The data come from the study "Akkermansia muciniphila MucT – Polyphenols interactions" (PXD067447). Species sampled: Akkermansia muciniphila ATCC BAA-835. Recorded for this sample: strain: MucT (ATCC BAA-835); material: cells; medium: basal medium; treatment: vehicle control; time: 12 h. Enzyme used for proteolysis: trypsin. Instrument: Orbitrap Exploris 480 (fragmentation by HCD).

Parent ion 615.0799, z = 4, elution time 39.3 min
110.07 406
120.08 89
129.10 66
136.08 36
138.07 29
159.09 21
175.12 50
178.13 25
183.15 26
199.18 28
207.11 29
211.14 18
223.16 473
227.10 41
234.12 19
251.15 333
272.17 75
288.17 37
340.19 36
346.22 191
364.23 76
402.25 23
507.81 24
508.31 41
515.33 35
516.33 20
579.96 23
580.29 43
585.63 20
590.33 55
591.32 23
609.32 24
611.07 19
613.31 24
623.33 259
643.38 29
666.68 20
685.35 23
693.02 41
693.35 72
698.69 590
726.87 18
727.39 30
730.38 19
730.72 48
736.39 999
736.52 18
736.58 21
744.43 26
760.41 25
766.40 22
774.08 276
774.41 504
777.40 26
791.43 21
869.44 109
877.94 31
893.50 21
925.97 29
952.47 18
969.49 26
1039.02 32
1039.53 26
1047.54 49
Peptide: HILPEIPFREVMGFSERFPR, probability 99%
PTMs: none
Elemental formula: C114H173N31O28S
Precursor error: +4.8 ppm
Cleavages seen: 10 of 19
Protein: phosphoglycolate phosphatase (Amuc_0179, B2ULX9)
Position in protein: 126-145
Explained peaks: 110.07 is imm(H), 120.08 is imm(F), 175.12 is y1, 183.15 is int LP-CO, 211.14 is int LP, 223.16 is a2, 227.10 is int PE, 251.15 is b2, 272.17 is y2, 288.17 is y4(2+), 340.19 is int LPE, 346.22 is b3-H2O, 364.23 is b3, 585.63 is y14(3+), 590.33 is b5, 613.31 is y10(2+), 623.33 is y15(3+), 698.69 is y17(3+), 736.39 is y18(3+), 760.41 is b13(2+), 774.08 is y19(3+), 774.41 is y19(3+) M+1, 869.44 is y14-NH3(2+), 877.94 is y14(2+), 925.97 is y15-NH3(2+), 1039.02 is y17-NH3(2+), 1047.54 is y17(2+)